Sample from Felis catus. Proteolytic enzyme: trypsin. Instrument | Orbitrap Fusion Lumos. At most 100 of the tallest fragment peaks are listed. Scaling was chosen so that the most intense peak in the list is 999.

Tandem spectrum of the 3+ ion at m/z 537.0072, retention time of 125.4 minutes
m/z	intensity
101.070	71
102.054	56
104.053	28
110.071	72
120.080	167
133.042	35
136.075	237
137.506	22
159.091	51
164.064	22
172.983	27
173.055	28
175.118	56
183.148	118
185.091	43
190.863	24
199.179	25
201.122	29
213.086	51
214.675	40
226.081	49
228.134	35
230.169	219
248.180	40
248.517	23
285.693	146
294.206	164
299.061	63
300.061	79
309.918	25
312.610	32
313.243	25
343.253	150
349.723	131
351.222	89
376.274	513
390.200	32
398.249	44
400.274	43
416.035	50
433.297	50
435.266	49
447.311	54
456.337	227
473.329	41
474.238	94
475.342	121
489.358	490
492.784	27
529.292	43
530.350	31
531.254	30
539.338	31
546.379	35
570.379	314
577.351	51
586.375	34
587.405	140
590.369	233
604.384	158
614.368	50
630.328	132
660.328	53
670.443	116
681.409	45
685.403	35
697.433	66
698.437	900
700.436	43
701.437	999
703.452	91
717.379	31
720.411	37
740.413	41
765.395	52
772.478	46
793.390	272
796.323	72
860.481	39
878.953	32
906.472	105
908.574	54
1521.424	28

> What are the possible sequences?
[TMT6plex]-LINQPLPDLK[TMT6plex] - very strong, 99%

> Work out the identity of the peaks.
immonium Q = 101.070; internal PD-CO = 185.091; internal PD = 213.086; internal IN = 228.134; cleaved tag = 230.169; b1 = 343.253; y4(2+) = 351.222; y1 = 376.274; b2 = 456.337; y2 = 489.358; b3 = 570.379; y3-H2O = 586.375; y3 = 604.384; a4 = 670.443; b4-NH3 = 681.409; b4 = 698.437; y4 = 701.437; b6 = 908.574

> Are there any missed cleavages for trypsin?
No missed cleavages.

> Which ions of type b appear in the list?
b1, b2, b3, b4 and b6.